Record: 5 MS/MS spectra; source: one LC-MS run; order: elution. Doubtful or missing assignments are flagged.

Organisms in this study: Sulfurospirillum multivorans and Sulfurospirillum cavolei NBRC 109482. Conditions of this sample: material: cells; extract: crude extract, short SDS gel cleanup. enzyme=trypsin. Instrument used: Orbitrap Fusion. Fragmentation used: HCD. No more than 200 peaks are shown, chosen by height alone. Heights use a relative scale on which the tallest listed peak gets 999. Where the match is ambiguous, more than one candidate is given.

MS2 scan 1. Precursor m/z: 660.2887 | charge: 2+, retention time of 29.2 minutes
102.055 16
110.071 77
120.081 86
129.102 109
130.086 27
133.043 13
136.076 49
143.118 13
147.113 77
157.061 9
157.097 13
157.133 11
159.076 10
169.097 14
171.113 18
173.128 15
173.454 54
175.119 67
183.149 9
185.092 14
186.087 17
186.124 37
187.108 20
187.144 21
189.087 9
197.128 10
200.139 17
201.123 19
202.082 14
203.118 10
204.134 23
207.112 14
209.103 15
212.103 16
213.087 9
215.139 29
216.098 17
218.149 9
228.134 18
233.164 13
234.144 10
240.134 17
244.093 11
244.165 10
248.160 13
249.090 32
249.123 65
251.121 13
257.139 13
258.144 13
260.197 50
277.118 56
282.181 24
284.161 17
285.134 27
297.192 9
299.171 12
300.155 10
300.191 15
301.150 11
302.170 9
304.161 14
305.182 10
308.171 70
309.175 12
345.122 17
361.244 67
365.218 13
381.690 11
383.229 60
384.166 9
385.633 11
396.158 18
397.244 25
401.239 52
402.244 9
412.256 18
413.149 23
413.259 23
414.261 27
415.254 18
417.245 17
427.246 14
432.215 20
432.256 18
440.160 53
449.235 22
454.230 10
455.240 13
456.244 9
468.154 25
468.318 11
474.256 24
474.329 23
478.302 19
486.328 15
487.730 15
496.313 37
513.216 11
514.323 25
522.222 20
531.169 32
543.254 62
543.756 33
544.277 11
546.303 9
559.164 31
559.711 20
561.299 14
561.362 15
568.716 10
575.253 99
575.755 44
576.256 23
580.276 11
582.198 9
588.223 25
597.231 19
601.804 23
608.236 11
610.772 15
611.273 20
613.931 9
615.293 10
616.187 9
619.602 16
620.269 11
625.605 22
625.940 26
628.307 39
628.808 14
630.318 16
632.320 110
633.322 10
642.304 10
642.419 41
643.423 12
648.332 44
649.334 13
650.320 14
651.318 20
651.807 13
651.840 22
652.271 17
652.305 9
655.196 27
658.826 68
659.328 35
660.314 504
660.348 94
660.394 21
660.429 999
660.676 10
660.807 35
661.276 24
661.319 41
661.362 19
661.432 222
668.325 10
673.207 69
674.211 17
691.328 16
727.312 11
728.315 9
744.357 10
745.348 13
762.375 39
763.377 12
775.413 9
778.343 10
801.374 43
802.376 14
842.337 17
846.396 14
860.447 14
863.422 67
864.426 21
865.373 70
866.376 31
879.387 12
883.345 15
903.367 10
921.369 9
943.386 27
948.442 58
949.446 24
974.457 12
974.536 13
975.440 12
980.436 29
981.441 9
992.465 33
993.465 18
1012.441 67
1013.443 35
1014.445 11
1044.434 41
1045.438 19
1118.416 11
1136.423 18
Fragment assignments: -
Rank 1: none found
Measured neutral mass: 1318.563 Da

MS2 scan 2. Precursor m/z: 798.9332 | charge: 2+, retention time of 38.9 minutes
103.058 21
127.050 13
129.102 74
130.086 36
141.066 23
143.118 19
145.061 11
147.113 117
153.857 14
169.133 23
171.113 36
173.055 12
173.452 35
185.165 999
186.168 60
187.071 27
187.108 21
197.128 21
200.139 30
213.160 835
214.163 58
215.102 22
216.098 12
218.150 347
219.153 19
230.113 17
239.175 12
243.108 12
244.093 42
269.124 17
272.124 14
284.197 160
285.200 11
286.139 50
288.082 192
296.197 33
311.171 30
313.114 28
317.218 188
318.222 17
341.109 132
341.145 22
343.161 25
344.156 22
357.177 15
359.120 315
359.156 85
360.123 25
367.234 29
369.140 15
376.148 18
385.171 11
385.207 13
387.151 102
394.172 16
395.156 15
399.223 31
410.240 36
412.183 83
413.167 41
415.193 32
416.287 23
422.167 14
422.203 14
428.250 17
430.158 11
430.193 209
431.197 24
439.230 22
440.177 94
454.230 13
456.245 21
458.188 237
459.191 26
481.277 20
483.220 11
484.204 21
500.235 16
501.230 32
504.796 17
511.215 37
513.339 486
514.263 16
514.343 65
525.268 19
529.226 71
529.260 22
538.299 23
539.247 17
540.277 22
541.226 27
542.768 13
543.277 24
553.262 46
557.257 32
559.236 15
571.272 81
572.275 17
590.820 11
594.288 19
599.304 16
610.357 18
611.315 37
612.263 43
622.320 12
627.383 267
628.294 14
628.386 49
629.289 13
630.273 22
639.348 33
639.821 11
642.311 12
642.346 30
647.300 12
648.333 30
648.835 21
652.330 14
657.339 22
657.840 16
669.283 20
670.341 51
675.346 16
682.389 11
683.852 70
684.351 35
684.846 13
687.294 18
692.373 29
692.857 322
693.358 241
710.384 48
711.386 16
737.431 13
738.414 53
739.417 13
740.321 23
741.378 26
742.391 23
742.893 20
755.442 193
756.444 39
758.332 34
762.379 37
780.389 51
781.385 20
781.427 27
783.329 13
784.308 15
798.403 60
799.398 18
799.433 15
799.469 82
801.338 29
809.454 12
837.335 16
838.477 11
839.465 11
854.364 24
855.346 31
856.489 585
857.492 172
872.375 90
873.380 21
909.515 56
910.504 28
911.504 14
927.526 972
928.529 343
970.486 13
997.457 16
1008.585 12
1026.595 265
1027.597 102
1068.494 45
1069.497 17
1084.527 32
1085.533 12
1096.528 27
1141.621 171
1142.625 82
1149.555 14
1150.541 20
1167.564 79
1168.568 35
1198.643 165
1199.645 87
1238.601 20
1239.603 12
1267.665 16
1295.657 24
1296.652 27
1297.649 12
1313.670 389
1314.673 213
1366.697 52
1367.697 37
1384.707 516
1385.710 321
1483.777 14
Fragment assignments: -
Rank 1: no confident match
Measured neutral mass: 1595.852 Da

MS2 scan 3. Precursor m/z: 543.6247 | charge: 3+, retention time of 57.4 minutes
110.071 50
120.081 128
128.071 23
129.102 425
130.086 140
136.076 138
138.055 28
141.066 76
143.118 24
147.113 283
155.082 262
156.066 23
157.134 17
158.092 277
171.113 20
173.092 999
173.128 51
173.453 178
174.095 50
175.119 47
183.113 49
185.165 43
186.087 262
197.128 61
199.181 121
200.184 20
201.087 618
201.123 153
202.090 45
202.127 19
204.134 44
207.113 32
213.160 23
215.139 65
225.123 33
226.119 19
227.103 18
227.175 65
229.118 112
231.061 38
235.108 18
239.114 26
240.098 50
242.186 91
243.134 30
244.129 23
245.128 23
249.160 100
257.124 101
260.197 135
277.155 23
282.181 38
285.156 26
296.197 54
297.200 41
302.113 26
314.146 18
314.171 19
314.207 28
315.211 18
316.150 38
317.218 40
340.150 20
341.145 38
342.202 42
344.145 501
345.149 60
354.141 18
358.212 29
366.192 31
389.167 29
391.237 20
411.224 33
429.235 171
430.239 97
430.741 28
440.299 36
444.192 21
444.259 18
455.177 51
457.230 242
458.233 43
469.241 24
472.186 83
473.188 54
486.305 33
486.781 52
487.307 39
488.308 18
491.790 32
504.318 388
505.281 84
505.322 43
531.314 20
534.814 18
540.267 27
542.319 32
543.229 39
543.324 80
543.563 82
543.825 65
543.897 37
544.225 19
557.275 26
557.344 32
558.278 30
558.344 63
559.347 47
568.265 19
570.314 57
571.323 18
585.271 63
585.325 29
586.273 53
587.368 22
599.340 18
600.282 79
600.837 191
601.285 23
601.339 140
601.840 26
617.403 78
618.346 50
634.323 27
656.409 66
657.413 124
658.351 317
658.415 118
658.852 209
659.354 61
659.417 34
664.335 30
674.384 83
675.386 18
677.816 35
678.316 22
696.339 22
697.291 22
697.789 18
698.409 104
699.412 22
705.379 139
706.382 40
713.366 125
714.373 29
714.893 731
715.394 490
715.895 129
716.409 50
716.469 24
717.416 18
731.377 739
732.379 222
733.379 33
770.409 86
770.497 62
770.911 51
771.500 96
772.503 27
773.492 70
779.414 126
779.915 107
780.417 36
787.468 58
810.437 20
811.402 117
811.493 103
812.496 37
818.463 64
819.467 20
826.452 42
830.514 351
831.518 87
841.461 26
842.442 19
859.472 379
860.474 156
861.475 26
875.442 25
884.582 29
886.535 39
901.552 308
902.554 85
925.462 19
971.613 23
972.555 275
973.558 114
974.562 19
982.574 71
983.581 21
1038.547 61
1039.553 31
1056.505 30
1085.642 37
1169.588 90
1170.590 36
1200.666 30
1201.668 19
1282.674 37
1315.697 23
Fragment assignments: -
Rank 1: no reliable match
Measured neutral mass: 1627.852 Da
Part of the spectrum fits: LLDKEVLLSSDVIGK (3+, m/z 543.65): 147.113 (y1); 204.134 (y2); 227.175 (b2); 317.218 (y3); 342.202 (b3); 531.314 (y5); 599.340 (b5); 618.346 (y6); 698.409 (b6); 705.379 (y7); 811.493 (b7); 818.463 (y8)

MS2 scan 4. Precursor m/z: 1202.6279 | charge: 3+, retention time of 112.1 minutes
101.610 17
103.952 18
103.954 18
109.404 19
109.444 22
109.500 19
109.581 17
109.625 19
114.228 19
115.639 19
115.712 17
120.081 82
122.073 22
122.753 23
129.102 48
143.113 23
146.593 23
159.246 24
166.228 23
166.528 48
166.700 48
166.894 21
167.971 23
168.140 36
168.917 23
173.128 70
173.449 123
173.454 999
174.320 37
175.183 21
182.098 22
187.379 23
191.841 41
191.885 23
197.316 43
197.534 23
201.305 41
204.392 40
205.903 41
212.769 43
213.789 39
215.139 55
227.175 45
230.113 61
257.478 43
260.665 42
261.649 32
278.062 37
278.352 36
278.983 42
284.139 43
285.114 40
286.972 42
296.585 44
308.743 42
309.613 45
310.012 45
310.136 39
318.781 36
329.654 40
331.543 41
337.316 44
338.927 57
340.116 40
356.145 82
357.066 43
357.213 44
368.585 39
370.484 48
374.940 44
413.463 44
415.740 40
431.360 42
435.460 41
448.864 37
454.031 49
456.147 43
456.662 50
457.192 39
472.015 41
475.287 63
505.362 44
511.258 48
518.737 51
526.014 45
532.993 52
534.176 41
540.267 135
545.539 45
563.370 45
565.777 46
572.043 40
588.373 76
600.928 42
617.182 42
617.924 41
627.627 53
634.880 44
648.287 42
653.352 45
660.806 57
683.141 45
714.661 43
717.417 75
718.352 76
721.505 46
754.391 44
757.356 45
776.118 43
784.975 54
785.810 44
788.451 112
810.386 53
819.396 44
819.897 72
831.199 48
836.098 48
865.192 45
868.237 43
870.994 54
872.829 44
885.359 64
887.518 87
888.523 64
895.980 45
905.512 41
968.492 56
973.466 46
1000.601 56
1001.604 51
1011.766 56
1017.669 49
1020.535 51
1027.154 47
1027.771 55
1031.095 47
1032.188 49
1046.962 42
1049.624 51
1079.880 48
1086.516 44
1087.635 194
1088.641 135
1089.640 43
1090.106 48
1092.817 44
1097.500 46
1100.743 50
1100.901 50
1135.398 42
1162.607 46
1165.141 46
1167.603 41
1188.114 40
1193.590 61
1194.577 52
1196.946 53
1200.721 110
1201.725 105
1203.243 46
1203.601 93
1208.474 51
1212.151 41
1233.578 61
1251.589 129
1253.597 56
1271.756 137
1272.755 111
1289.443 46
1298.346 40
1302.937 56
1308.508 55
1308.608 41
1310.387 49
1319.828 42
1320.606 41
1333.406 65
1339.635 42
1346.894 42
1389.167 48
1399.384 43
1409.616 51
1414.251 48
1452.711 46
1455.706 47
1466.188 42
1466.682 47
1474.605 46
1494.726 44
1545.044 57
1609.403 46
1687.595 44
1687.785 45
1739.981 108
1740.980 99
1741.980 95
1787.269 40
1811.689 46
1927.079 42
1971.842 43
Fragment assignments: -
Rank 1: unknown
Measured neutral mass: 3604.862 Da

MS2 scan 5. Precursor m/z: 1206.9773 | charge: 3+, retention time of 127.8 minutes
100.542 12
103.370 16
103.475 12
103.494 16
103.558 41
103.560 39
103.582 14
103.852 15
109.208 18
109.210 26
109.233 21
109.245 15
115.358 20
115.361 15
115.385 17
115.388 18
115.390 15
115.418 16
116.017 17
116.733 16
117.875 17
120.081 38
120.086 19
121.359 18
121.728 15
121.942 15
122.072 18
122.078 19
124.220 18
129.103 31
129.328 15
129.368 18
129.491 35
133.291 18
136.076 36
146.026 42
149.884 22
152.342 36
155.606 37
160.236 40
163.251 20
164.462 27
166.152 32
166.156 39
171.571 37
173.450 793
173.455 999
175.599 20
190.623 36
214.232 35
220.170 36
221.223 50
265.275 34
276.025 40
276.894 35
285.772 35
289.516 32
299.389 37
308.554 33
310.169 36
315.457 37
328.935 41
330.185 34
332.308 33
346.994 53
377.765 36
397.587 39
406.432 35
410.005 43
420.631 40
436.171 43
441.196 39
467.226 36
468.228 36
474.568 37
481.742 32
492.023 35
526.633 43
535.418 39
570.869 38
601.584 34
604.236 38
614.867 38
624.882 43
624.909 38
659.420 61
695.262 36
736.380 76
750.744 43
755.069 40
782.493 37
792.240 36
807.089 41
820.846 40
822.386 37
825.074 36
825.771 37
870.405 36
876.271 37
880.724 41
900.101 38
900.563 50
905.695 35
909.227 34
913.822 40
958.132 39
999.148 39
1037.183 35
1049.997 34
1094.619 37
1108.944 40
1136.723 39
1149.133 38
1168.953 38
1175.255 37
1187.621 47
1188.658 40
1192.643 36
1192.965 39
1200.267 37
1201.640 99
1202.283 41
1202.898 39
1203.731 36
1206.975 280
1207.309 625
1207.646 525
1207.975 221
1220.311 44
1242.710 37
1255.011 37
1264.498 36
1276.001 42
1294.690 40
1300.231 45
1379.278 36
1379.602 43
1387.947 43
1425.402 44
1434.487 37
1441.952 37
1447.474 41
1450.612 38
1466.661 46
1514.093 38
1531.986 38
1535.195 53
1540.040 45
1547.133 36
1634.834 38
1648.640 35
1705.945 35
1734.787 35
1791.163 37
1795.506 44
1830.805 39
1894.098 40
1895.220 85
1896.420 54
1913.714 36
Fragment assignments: -
Rank 1: unassigned
Measured neutral mass: 3617.910 Da